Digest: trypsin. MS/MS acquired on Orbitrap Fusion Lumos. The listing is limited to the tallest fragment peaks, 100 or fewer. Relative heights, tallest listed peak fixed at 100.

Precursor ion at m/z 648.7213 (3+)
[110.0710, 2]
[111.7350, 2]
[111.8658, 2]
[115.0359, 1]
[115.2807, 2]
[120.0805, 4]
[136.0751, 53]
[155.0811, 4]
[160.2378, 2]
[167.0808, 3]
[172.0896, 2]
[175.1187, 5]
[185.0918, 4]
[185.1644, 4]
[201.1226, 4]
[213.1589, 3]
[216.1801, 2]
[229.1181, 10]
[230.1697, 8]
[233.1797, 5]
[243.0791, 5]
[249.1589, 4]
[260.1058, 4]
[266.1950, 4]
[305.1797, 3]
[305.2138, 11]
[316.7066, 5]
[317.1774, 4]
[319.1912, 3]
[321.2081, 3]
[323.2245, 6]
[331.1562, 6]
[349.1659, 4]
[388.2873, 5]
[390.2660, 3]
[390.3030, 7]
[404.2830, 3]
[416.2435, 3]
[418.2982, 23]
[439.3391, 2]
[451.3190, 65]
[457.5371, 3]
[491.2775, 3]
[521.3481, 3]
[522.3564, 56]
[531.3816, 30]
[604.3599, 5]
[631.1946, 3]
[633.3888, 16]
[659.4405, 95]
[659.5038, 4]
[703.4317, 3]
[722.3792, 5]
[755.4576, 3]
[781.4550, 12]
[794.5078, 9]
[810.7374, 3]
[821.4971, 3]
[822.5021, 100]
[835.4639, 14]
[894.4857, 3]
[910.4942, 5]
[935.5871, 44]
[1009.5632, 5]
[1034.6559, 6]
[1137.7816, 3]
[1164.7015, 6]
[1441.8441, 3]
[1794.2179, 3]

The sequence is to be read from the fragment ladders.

Given a precursor m/z of 648.7213 and a charge of 3+, the neutral mass equals 1943.142 Da.

y ions read from the C-terminal end; the starting point is water plus a proton (19.018):
y1 451.3190: +432.3012 = K(+304.21)
y2 522.3564: +71.0374 = A
y4 781.4550: +259.0986 = a mass that would fit C + R, or M + Q
y5 910.4942: +129.0392 = E
y6 1009.5632: +99.0690 = V
From: last y ion; to: whole peptide (MH+); difference: 934.59 = an open gap

b ions in order from the N-terminus, measured from a proton (1.007):
b1 418.2982: +417.2909 = L/I with the terminal +304.21
b2 531.3816: +113.0834 = L/I
b3 659.4405: +128.0589 = Q
b4 822.5021: +163.0616 = Y
b5 935.5871: +113.0850 = L/I
b6 1034.6559: +99.0688 = V

Combined: [+304.2071]-LLQYLVE[gap 259.0986]AK[+304.2071]. These steps give only the mass of each gap. L stands for leucine or isoleucine, which have the same mass.

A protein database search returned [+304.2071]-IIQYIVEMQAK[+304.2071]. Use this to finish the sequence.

MQ accounts for the 259.0986 gap (calc. 259.099).
Peptide mass: 1943.141 Da (calculated).

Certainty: almost certain, 99%
Marked peaks: immonium Y (136.0751) | int IV-28 (185.1644) | int VE-28 (201.1226) | int IV (213.1589) | int VE (229.1181) | int MQ (260.1058) | tag ion (305.2138) | a1 (390.3030) | b1 (418.2982) | y1 (451.3190) | y2 (522.3564) | b2 (531.3816) | y3-17 (633.3888) | b3 (659.4405) | y4 (781.4550) | a4 (794.5078) | b4 (822.5021) | y5 (910.4942) | b5 (935.5871) | y6 (1009.5632) | b6 (1034.6559)